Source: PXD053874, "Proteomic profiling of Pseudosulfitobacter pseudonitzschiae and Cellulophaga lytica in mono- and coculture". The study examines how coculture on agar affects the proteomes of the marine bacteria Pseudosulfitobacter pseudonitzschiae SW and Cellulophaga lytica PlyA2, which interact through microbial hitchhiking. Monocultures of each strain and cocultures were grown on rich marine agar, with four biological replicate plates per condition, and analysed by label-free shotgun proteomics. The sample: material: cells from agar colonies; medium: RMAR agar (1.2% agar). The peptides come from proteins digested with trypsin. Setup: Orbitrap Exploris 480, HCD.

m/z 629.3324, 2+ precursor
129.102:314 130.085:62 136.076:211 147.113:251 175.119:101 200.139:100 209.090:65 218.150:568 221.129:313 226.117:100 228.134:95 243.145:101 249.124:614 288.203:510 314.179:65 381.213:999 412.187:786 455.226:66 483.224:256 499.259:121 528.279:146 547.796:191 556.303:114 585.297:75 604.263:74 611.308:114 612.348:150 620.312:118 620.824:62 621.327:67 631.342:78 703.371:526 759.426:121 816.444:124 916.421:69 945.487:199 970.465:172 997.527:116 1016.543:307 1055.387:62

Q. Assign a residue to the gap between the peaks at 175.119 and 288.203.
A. The spacing of 113.084 matches leucine or isoleucine (L/I), whose residue mass is 113.084.

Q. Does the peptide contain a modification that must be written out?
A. Modifications to report: none.

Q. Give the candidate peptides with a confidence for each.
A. YPTHKVEDIR, probability 0.99

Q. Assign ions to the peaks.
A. 136.076 (imm(Y)), 175.119 (y1), 288.203 (y2), 547.796 (y9++), 620.824 (p-NH3++), 621.327 (p-NH3++ 13C), 631.342 (y5), 970.465 (b8)

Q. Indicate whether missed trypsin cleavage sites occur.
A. 1: after K5.